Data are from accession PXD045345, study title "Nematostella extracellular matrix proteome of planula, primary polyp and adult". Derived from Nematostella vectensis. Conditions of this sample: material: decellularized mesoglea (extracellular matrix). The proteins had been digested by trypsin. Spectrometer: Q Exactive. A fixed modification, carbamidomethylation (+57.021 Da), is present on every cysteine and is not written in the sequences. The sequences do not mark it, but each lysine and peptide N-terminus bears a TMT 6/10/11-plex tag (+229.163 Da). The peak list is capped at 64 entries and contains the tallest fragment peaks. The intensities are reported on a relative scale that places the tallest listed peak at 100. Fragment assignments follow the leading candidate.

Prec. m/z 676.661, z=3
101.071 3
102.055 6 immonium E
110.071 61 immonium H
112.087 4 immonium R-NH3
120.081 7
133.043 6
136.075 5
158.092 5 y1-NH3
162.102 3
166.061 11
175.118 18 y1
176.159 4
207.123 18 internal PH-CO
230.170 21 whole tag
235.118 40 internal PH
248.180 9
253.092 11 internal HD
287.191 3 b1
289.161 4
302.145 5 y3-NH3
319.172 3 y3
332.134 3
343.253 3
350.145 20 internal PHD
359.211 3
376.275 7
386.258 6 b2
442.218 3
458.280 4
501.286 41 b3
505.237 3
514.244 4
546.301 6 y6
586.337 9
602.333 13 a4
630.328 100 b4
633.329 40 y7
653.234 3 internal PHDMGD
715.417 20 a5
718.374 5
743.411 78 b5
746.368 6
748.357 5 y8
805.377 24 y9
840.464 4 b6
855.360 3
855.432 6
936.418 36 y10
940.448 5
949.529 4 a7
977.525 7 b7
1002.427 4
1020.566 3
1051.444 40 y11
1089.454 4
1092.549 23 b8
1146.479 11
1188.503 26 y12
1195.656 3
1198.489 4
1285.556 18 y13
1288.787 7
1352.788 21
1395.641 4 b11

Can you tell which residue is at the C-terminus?
The residue is arginine (R).

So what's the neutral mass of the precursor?
2026.961 Da [(m/z − 1.00728) × 3].

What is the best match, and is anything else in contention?
GVDELPHDMGDSGGLGSR
Confidence: 0.99